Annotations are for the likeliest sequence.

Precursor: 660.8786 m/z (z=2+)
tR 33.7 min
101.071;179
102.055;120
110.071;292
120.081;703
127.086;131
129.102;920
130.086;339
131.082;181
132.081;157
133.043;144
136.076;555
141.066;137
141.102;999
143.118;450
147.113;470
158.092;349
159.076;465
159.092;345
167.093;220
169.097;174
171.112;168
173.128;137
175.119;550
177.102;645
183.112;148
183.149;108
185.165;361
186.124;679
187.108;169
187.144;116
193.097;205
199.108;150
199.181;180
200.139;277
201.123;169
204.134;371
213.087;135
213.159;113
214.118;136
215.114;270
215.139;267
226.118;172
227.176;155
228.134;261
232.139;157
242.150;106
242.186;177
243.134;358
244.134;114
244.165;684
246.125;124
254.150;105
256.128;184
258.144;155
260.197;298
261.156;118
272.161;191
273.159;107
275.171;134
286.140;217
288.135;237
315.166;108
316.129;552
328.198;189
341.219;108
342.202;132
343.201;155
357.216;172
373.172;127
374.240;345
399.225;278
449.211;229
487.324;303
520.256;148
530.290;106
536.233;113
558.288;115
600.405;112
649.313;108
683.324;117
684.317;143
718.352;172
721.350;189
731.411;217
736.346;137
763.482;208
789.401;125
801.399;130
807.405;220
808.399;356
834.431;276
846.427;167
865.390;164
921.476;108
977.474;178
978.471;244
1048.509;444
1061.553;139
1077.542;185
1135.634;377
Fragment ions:
y1 +K	147.113
y2 +L	260.197
y3 +N	374.240
y4 +I	487.324
y5 +I	600.405
y10	1135.634
b2 +K[+57.0215]S	273.159
b5 +DGI	558.288
b6 +Y	721.350
b7 +I	834.431
b9 +IN	1061.553
y1-H2O	129.102
y1-NH3	130.086
y2-H2O	242.186
y3-NH3	357.216
b2-NH3	256.128
a5	530.290
imm(Y)	136.076
Call: K[+57.0215]SDGIYIINLK
Probability: 0.60
Close rivals: [+57.0215]-KSDGIYIINLK, probability 0.30
The site of the modification is ambiguous.
Observed mass: 1319.743 Da

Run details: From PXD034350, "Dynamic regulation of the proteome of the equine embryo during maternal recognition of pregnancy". Sample organism: Equus caballus. Recorded for this sample: material: embryo (conceptus). The peptides result from digestion with trypsin. Run on Q Exactive HF, fragmented with HCD.